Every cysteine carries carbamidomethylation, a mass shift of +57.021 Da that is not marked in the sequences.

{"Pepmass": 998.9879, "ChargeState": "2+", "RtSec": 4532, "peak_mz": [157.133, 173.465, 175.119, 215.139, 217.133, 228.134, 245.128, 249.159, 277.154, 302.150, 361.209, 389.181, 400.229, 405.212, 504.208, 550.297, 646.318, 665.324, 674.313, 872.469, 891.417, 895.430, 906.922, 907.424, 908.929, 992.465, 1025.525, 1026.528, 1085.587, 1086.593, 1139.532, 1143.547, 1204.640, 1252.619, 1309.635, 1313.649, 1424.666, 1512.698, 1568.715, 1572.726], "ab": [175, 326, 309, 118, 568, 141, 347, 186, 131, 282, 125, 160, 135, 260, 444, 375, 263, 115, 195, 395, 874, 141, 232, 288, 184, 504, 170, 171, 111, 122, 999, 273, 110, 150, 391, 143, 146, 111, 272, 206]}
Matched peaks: a2 157.133; y1 175.119; int. PF-CO 217.133; int. PF 245.128; int. PFG 302.150; int. PFGS 389.181; int. PFGSD 504.208; y4 550.297; y11-H2O++ 646.318; y5 665.324; y7 891.417; y16++ 906.922; y16++ M+1 907.424; y8 992.465; y9 1139.532; y10 1252.619; y11 1309.635; y12 1424.666; y14 1568.715
Likeliest peptide: AIPFGSDGIFTPEDFVER
Estimated confidence: secure, 99%
Alternatives: none in contention
Mods: none
Bond coverage: 11 of 17
Order not shown by the fragments: A1-I2, P3-F4, G5-S6, P12-E13, F15-E17

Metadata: For digestion, trypsin was used. The spectra come from Orbitrap Fusion, and fragmentation was by HCD.